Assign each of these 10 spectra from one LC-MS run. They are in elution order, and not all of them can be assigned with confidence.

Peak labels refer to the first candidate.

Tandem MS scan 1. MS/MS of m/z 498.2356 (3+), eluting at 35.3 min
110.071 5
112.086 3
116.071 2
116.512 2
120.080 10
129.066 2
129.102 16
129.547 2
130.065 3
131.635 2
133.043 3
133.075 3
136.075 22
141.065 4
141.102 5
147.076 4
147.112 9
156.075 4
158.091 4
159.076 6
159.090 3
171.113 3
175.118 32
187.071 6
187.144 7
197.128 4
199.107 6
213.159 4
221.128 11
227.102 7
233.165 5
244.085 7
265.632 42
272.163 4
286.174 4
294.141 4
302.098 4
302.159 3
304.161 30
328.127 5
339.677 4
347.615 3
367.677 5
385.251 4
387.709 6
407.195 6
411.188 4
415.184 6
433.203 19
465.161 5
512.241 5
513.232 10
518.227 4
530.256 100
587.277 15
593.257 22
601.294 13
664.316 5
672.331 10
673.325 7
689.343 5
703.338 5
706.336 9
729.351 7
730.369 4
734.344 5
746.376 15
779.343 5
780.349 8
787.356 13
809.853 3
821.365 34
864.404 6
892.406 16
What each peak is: y(1) = 175.118 | y(2) = 304.161 | y(3) = 433.203 | y(4) = 530.256 | y(4)++ = 265.632 | y(5) = 601.294 | y(6) = 672.331 | y(7) = 787.356 | b(3) = 407.195 | b(4) = 593.257 | b(5) = 706.336 | b(6) = 821.365 | b(6)++ = 411.188 | b(7) = 892.406 | y(1)-NH3 = 158.091 | y(4)-H2O = 512.241 | y(4)-NH3 = 513.232 | a(7) = 864.404 | int. DA-CO = 159.076 | int. DA = 187.071 | int. PE-CO = 199.107 | int. PE = 227.102 | int. DE(cam) = 302.098 | int. DE(cam)I = 415.184 | int. YDE(cam) = 465.161 | imm R-NH3 = 112.086 | imm Y = 136.075
Peptide matches:
* KYDE(cam)IDAAPEER [60%]
* KYD(cam)EIDAAPEER [5%]

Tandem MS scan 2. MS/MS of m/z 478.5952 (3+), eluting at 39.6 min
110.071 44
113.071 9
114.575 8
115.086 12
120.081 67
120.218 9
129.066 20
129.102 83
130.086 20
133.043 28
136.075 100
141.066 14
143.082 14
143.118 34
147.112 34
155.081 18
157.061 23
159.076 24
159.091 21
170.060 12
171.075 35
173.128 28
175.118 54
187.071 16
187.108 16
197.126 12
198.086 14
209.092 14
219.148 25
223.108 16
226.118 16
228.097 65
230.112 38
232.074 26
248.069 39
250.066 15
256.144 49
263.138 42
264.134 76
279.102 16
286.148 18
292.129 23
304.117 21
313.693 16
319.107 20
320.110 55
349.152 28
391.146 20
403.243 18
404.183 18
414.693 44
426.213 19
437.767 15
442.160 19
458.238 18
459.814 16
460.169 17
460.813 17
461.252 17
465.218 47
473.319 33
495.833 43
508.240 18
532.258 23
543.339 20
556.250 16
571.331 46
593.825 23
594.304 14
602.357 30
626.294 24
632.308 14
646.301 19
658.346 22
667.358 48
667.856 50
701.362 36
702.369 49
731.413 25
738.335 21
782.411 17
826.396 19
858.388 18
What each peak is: y(1) = 147.112 | y(4) = 473.319 | y(5) = 602.357 | y(6) = 731.413 | y(10)++ = 593.825 | y(11)++ = 667.358 | b(3) = 403.243 | b(5) = 571.331 | b(6) = 702.369 | y(1)-H2O = 129.102 | y(1)-NH3 = 130.086 | y(8)-H2O++ = 458.238 | y(11)-H2O++ = 658.346 | a(2) = 219.148 | a(5) = 543.339 | imm F = 120.081 | y(11)++ isotope = 667.856
Peptide matches:
* VFRPAMEEGIRK as its M+1 isotope [99%]

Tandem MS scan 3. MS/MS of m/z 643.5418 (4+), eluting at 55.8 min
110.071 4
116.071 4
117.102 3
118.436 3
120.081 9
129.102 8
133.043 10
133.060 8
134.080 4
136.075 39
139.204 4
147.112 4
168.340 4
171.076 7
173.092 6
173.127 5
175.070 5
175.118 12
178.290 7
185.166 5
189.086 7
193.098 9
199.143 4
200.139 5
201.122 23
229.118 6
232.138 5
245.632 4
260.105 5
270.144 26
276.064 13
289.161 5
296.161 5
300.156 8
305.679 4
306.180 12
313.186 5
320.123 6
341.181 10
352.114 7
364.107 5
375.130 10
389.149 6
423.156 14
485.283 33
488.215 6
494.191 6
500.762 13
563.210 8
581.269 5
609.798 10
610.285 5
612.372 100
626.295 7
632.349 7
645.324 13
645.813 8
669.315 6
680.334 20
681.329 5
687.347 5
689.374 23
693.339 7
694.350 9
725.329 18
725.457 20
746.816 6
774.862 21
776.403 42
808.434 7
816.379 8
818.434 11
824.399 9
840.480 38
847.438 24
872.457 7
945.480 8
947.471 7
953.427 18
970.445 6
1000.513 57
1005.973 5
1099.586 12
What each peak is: y(1) = 175.118 | y(6) = 680.334 | y(7) = 808.434 | y(7)+++ = 270.144 | y(8) = 945.480 | y(11)++ = 609.798 | y(12)++ = 645.324 | y(13)++ = 725.329 | y(14)++ = 774.862 | y(15)++ = 824.399 | b(2) = 276.064 | int. VEA = 300.156 | imm H = 110.071 | imm F = 120.081 | imm C(cam) = 133.043 | imm Y = 136.075
Peptide matches:
* DC(cam)QVEAGYVVC(cam)AGSEHKGETFAR as its M+1 isotope [90%]

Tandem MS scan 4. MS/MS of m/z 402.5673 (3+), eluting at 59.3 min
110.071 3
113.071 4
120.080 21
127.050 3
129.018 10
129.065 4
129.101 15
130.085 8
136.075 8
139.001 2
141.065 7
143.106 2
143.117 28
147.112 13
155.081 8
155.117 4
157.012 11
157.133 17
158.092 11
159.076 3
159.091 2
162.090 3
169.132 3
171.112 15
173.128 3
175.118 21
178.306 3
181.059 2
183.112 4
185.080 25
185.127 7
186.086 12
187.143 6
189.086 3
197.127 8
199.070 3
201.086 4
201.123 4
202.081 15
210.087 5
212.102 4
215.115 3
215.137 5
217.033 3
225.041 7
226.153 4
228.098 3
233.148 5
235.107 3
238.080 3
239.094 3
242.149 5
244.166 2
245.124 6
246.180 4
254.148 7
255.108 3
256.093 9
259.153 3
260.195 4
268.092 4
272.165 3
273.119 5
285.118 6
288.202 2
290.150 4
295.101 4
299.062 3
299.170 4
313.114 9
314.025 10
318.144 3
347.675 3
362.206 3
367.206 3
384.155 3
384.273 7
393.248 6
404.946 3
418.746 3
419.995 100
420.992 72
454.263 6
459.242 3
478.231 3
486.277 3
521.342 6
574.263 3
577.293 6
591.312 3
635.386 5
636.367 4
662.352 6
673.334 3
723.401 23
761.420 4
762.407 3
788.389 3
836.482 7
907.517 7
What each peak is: y(1) = 147.112 | y(2) = 246.180 | y(3) = 393.248 | y(3)++ = 197.127 | y(4) = 521.342 | y(5) = 636.367 | y(6) = 723.401 | y(6)++ = 362.206 | y(7) = 836.482 | y(7)++ = 418.746 | y(8) = 907.517 | y(8)++ = 454.263 | b(1) = 129.065 | b(2) = 186.086 | b(3) = 299.170 | y(1)-H2O = 129.101 | y(1)-NH3 = 130.085 | a(2) = 158.092 | imm F = 120.080
Peptide matches:
* (cam)-AGIALSDKFVK [85%]

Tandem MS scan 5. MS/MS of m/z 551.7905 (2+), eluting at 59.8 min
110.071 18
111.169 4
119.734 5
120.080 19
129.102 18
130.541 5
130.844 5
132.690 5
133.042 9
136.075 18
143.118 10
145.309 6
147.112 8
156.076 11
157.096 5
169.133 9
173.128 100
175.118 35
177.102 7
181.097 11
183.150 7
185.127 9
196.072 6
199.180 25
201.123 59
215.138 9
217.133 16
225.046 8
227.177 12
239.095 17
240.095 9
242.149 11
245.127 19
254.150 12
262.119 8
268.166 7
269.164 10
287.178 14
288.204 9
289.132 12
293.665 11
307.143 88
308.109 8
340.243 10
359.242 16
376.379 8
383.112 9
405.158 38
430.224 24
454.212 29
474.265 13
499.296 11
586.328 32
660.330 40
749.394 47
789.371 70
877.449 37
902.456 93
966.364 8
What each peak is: y(1) = 175.118 | y(2) = 288.204 | y(3) = 359.242 | y(4) = 474.265 | y(5) = 660.330 | y(6) = 789.371 | y(7) = 902.456 | b(2) = 201.123 | a(2) = 173.128
Peptide matches:
* SLLEE(cam)DAIR [75%]

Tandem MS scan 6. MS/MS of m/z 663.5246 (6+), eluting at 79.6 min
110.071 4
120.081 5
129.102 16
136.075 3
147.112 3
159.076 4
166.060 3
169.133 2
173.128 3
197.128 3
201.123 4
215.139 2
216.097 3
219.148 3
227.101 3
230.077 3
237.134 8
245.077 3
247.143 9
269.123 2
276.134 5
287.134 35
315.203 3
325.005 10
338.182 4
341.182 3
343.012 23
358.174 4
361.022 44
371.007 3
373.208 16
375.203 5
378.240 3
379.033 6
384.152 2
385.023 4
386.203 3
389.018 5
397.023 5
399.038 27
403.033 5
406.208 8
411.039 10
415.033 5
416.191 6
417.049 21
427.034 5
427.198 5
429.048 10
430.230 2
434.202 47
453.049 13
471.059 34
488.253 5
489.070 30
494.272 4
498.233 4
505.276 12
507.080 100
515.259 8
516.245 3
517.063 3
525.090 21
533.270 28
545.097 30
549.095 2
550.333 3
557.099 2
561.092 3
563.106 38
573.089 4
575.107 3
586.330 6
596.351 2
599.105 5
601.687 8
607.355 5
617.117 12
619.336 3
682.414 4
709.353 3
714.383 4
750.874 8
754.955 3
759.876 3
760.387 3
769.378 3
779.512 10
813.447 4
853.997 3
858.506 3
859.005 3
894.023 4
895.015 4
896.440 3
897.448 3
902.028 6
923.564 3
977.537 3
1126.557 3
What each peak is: nothing assigned
Peptide matches: no confident match

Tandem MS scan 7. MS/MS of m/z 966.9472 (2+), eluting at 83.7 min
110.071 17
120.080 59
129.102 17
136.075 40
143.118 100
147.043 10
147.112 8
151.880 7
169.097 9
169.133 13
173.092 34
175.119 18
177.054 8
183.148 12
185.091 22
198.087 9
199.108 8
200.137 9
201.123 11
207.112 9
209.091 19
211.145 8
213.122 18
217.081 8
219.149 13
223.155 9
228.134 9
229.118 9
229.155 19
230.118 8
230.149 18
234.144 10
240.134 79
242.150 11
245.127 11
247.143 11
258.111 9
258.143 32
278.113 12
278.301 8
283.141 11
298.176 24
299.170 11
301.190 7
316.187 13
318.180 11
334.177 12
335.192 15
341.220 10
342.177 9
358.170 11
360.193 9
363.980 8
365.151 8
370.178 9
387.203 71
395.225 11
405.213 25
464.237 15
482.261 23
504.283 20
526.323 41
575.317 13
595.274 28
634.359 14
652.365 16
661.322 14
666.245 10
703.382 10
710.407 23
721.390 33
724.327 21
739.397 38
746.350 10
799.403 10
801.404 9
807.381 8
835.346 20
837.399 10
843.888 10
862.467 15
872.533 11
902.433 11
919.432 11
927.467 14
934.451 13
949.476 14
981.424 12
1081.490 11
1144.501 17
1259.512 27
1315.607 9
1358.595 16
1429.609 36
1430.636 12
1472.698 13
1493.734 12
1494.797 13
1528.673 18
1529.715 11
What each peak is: y(1) = 147.112 | y(2) = 234.144 | y(3) = 335.192 | y(4) = 464.237 | y(5) = 595.274 | y(6) = 724.327 | y(8) = 981.424 | y(9) = 1144.501 | y(10) = 1259.512 | y(11) = 1358.595 | y(12) = 1429.609 | y(13) = 1528.673 | b(2) = 258.143 | b(3) = 405.213 | b(4) = 504.283 | b(5) = 575.317 | y(1)-H2O = 129.102 | y(7)-NH3 = 835.346 | b(2)-H2O = 240.134 | b(3)-H2O = 387.203 | b(8)-H2O = 934.451 | a(1) = 143.118 | a(2) = 230.149 | int. FV-CO = 219.149 | int. FV = 247.143 | int. FVA = 318.180 | int. SFV = 334.177 | imm F = 120.080 | imm Y = 136.075
Peptide matches:
* (cam)-LSFVAVDYEQEMETSK [70%]

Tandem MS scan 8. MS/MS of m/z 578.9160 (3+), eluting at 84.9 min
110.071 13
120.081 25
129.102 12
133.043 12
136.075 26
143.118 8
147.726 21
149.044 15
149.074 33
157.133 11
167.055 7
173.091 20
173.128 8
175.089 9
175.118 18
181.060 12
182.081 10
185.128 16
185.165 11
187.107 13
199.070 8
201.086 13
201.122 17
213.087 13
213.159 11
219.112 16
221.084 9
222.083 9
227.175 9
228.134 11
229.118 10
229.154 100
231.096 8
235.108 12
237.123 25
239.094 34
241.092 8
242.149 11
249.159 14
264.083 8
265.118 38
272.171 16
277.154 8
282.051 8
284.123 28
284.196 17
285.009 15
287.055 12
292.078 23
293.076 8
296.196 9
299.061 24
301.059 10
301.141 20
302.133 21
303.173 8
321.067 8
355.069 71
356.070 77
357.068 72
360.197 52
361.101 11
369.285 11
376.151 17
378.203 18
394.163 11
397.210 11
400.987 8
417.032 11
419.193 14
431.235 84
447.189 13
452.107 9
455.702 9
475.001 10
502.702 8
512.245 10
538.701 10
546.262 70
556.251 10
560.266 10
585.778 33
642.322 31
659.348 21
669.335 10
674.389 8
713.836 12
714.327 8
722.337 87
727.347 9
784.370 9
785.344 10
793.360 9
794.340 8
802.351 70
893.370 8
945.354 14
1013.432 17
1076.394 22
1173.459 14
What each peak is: y(1) = 175.118 | y(4) = 360.197 | y(5) = 431.235 | y(6) = 546.262 | y(7) = 659.348 | y(9)++ = 455.702 | y(10)++ = 512.245 | y(11)++ = 585.778 | y(12)++ = 642.322 | y(13)++ = 722.337 | y(14)++ = 802.351 | b(2) = 292.078 | b(3) = 452.107 | b(8) = 1076.394 | y(9)-NH3 = 893.370 | y(9)-NH3++ = 447.189 | a(2) = 264.083 | imm F = 120.081 | imm C(cam) = 133.043
Peptide matches:
* MC(cam)C(cam)LFINDLDAGAGR + a sodium ion in place of a proton (+21.982 Da) (site open) [90%]

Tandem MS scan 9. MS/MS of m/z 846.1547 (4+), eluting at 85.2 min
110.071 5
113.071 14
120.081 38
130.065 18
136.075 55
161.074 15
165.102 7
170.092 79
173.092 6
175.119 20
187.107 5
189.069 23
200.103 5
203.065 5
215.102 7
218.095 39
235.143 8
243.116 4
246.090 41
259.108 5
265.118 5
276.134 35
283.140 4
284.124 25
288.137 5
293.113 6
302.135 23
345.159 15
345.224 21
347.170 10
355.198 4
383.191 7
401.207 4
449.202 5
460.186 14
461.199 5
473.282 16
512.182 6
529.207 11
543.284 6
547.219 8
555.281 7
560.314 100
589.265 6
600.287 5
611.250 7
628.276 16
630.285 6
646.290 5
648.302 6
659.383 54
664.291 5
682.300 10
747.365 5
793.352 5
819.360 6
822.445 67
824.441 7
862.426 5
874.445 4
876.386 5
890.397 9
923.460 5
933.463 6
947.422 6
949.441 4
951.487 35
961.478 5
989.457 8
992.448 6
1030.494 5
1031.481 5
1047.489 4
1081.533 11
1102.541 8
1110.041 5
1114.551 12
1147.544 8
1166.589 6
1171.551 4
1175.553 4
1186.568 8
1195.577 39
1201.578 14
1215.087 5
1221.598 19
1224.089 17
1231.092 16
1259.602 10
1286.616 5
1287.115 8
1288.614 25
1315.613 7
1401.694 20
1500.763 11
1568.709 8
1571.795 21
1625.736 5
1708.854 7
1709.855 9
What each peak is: y(1) = 175.119 | y(3) = 345.224 | y(4) = 473.282 | y(5) = 560.314 | y(6) = 659.383 | y(7) = 822.445 | y(8) = 951.487 | y(9) = 1114.551 | y(10) = 1201.578 | y(11) = 1288.614 | y(12) = 1401.694 | y(13) = 1500.763 | y(14) = 1571.795 | y(15) = 1708.854 | y(16)++ = 923.460 | y(20)++ = 1081.533 | y(22)++ = 1195.577 | y(23)++ = 1231.092 | b(2) = 246.090 | b(3) = 345.159 | b(4) = 460.186 | b(5) = 547.219 | b(6) = 646.290 | b(7) = 793.352 | b(9) = 992.448 | b(20)++ = 1047.489 | y(5)-NH3 = 543.284 | y(22)-H2O++ = 1186.568 | y(24)-NH3++ = 1286.616 | b(5)-H2O = 529.207 | b(6)-H2O = 628.276 | a(2) = 218.095 | int. MG-CO = 161.074 | int. SV = 187.107 | int. MG = 189.069 | int. QA = 200.103 | int. DS = 203.065 | int. VD = 215.102 | int. YE-CO = 265.118 | int. FQ = 276.134 | int. VDS-H2O = 284.124 | int. YE = 293.113 | int. VDS = 302.135 | int. FQA = 347.170 | int. DSVF = 449.202 | imm H = 110.071 | imm F = 120.081 | imm Y = 136.075 | y(24)-NH3++ isotope = 1287.115 | y(15) isotope = 1709.855
Peptide matches:
* (cam)-GMVDSVFQAPMGTGTHHAVLSSYEYVSQGLR [70%]

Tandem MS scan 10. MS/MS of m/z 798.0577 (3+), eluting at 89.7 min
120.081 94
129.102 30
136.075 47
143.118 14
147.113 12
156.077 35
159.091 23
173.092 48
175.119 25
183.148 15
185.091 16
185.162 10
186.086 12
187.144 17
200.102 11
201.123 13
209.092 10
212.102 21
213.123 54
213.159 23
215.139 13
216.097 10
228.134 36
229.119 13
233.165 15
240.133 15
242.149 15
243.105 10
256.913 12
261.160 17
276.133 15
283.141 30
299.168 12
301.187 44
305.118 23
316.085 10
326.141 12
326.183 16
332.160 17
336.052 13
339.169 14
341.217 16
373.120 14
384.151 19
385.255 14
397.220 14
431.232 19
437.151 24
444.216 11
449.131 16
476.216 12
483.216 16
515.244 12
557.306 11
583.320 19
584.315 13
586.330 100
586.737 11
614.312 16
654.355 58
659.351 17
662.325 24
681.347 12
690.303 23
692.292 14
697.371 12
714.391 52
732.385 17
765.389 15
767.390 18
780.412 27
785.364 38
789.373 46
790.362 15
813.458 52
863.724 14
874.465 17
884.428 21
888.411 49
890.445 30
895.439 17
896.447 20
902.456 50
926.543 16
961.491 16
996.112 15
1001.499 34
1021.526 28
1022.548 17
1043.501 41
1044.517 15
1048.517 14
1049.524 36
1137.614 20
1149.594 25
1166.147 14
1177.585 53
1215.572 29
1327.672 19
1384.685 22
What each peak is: y(1) = 156.077 | y(3) = 326.183 | y(4) = 397.220 | y(8) = 785.364 | y(9) = 884.428 | b(5) = 690.303 | b(6) = 789.373 | b(7) = 902.456 | b(8) = 1049.524 | b(9) = 1177.585 | a(7) = 874.465 | a(8) = 1021.526 | a(9) = 1149.594 | int. AAG = 200.102 | int. AGI = 242.149 | int. PSF = 332.160 | int. PSFV = 431.232 | imm F = 120.081
Peptide matches:
* FRC(cam)PEVLFQPSFVGMEAAGIH [99%]

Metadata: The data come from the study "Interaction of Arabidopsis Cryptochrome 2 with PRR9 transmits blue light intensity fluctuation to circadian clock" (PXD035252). Sample source (organism): Arabidopsis thaliana. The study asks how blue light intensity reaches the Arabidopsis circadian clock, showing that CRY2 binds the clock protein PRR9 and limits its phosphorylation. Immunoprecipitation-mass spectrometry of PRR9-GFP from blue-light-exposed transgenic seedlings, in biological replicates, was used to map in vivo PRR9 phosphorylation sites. Conditions of this sample: genotype: PRR9:PRR9-GFP transgenic; material: seedlings; treatment: blue light 40 µmol m-2 s-1; time: 5 h blue light from ZT0 (ZT5); medium: MS medium with 3% sucrose; extract: GFP-Trap immunoprecipitation of PRR9-GFP, on-bead trypsin digest. The proteins underwent trypsin digestion. Precursors were fragmented using HCD; instrument: Orbitrap Fusion Lumos.